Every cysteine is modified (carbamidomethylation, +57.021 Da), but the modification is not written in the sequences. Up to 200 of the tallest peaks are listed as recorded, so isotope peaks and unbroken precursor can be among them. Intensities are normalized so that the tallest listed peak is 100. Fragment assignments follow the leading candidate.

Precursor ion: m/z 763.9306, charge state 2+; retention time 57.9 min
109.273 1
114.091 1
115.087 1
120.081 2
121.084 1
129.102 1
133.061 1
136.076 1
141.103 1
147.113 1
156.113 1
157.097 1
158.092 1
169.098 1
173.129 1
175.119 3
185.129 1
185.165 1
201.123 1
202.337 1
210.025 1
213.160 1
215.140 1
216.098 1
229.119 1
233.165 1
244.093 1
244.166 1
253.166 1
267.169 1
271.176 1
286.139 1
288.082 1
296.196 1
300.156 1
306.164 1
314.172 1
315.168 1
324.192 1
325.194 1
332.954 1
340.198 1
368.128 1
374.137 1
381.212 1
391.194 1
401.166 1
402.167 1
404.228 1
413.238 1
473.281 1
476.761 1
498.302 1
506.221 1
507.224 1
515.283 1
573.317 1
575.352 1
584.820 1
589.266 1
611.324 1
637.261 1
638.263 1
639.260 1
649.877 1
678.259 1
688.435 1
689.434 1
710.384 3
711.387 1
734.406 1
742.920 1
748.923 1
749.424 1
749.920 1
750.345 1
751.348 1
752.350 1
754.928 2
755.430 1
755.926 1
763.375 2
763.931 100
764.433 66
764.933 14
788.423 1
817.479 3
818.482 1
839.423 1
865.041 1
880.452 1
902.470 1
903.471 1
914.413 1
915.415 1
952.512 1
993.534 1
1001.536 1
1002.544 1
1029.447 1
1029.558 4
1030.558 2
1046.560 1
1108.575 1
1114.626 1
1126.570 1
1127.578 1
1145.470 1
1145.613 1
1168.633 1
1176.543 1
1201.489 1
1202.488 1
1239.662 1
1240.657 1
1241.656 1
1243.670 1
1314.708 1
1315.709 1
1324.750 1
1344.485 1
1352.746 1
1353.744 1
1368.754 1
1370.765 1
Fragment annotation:
175.12	y1 +R
575.35	y5
688.44	y6 +I
817.48	y7 +E
1029.56	y9 +PD
515.28	y9++
649.88	y11++ +IR
229.12	b2 +(+42.01)-VS
498.30	b4 +IR
710.38	b6 +PD
839.42	b7 +E
952.51	b8 +I
476.76	b8++
1126.57	b10 +SS
1239.66	b11 +I
1352.75	b12 +I
158.09	y1-NH3
271.18	y2-NH3
1168.63	y10-NH3
584.82	y10-NH3++
1368.75	y12-NH3
324.19	b3-H2O
1108.58	b10-H2O
611.32	b11-H2O++
114.09	a1
201.12	a2
1324.75	a12
754.93	prec-H2O++
763.93	prec++
325.19	b3-H2O 13C
689.43	y6 13C
711.39	b6 13C
755.43	prec-H2O++ 13C
755.93	prec-H2O++ 13C2
764.43	prec++ 13C
764.93	prec++ 13C2
818.48	y7 13C
1030.56	y9 13C
1127.58	b10 13C
1240.66	b11 13C
1241.66	b11 13C2
1353.74	b12 13C
Sequence: (+42.01)-VSIRPDEISSIIR
Confidence: secure
Modified residues: acetylation on the N-terminus
Chemical formula: C66H115N19O22
Monoisotopic mass: 1525.8464 Da
Mass error: +0.2 ppm
Cleavages seen: 8 of 12
Protein: ATP synthase subunit alpha (atpA, P27179)
Organism: Synechocystis sp.
Measured neutral mass: 1525.847 Da

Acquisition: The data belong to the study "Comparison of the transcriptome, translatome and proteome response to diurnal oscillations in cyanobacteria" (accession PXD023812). The sample was taken from Synechocystis sp. PCC 6803 substr. GT-I. Conditions of this sample: strain: PCC 6803 substrain GT-I; material: cells; medium: BG-11; setting: turbidostat photobioreactor, artificial day-night light regime, 7% CO2. Proteins were subjected to digestion with trypsin. Spectra were recorded on Q Exactive HF using HCD fragmentation.